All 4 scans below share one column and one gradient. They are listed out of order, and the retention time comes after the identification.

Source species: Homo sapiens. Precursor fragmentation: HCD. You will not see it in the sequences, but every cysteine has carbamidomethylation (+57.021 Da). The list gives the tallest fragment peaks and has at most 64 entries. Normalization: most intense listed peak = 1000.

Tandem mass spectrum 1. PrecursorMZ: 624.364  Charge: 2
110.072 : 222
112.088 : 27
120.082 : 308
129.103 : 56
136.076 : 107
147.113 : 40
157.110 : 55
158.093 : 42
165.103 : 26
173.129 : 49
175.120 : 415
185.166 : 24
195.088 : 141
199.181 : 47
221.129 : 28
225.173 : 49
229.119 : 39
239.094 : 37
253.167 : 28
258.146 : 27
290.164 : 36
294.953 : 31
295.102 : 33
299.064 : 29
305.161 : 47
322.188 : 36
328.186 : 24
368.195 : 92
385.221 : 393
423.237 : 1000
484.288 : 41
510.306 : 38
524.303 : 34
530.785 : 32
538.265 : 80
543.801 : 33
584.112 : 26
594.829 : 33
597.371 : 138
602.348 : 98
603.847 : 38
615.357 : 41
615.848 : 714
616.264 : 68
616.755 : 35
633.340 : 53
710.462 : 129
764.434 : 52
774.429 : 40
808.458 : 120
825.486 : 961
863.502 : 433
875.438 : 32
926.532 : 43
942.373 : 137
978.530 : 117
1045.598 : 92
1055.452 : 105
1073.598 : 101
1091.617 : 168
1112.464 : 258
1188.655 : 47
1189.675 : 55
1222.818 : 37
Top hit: RIDVLLDTFR
Chance of being right: 99%
Labelled peaks:
y3 423.237
b7 825.486
precursor-NH3++ 615.848
y7 863.502
y1 175.120
b3 385.221
Imm-F 120.082
y9 1091.617
b5 597.371
b6 710.462
b7-NH3 808.458
y8 978.530
b9 1073.598
b3-NH3 368.195
y4 538.265
y1-H2O 157.110
y5-H2O 633.340
y6 764.434
y2-NH3 305.161
b8 926.532
y1-NH3 158.093
b4 484.288
precursor-H2O++ 615.357
internal ID 229.119
y2 322.188
b2-NH3 253.167
Imm-R-NH3 112.088
internal IDV 328.186
RT: 50.2 min

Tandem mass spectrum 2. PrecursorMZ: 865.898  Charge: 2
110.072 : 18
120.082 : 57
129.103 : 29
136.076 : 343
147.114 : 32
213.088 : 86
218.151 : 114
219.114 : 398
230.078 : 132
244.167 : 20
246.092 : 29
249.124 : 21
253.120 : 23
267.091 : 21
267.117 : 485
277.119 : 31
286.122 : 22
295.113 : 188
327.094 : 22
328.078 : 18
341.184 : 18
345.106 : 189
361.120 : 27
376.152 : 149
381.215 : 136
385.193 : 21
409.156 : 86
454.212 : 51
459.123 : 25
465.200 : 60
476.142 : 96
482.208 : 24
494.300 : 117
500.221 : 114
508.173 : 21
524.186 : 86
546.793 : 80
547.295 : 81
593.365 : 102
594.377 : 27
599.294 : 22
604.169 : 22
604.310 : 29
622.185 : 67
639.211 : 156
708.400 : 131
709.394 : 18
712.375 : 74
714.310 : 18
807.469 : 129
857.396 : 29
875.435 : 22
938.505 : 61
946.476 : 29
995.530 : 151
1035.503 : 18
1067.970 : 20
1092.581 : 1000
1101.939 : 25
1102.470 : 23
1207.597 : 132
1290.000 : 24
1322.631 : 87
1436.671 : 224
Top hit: YMNDDPGMVDVLYAK
Chance of being right: 99%
Labelled peaks:
y10 1092.581
a2 267.117
Imm-Y 136.076
y13 1436.671
internal NDD 345.106
b2 295.113
b5 639.211
y9 995.530
y3 381.215
internal ND 230.078
y6 708.400
y7 807.469
y4 494.300
y2 218.151
internal PGMVD 500.221
y5 593.365
y12 1322.631
b3 409.156
b4 524.186
internal DP 213.088
y10++ isotope 547.295
y10++ 546.793
b5-NH3 622.185
y8 938.505
y1 147.114
internal MN 246.092
y11++ 604.310
y1-H2O 129.103
internal MND 361.120
internal PGM 286.122
internal PGMV 385.193
RT: 48.9 min

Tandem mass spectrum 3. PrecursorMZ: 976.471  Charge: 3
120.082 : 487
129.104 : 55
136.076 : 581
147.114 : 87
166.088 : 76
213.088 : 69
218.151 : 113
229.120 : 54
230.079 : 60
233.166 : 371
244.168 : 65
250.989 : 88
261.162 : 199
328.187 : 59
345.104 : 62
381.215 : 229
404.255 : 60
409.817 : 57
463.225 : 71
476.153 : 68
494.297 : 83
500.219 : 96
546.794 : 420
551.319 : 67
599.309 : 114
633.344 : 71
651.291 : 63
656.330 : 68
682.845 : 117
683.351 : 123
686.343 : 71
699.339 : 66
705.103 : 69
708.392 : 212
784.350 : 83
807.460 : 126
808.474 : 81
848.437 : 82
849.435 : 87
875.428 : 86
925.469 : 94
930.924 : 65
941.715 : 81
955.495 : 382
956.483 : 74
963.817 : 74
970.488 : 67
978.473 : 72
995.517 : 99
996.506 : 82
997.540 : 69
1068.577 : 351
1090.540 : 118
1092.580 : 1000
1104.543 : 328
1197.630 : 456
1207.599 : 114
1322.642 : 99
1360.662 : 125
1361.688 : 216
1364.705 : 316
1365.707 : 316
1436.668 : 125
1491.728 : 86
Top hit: KPLEVEMAGIEYMNDDPGMVDVLYAK
Chance of being right: 99%
Labelled peaks:
y10 1092.580
Imm-Y 136.076
b11 1197.630
y10++ 546.794
b9 955.495
b10 1068.577
y3 381.215
y6 708.392
y7 807.460
b12 1360.662
y13 1436.668
b11++ 599.309
y11 1207.599
y2 218.151
y9 995.517
y12 1322.642
internal PGMVD 500.219
y1 147.114
b13 1491.728
y14++ 784.350
y4 494.297
internal DP 213.088
internal PLEVEM 699.339
internal NDD 345.104
internal ND 230.079
internal DVL 328.187
y1-H2O 129.104
internal EV 229.120
RT: 57.4 min

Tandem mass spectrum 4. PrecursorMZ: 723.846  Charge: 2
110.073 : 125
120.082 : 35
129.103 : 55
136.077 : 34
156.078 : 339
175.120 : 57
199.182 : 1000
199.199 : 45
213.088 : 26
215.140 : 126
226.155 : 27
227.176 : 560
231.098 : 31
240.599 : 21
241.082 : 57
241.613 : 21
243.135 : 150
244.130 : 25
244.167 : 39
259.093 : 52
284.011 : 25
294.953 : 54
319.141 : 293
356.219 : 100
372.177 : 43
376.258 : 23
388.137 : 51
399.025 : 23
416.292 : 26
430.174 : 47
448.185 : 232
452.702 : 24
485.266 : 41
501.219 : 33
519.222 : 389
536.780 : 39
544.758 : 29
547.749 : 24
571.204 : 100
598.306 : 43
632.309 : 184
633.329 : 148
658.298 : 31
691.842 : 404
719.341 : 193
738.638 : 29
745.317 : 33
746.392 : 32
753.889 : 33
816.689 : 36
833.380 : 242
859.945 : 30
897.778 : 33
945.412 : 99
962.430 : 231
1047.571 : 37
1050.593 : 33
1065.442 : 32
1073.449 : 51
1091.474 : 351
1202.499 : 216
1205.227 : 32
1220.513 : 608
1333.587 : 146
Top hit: ILEEENSLAEYH
Chance of being right: 99%
Labelled peaks:
a2 199.182
y10 1220.513
b2 227.176
y4 519.222
y9 1091.474
y1 156.078
y2 319.141
y7 833.380
y3 448.185
y8 962.430
y10-H2O 1202.499
y6 719.341
y5 632.309
internal LE 243.135
y11 1333.587
internal LE-CO 215.140
Imm-H 110.073
b3 356.219
y8-NH3 945.412
internal EE-H2O 241.082
internal EE 259.093
y9-H2O 1073.449
internal EEE 388.137
y3-H2O 430.174
internal LEE 372.177
b4 485.266
Imm-Y 136.077
y4-H2O 501.219
y11-H2O++ 658.298
internal EE-CO 231.098
RT: 39.8 min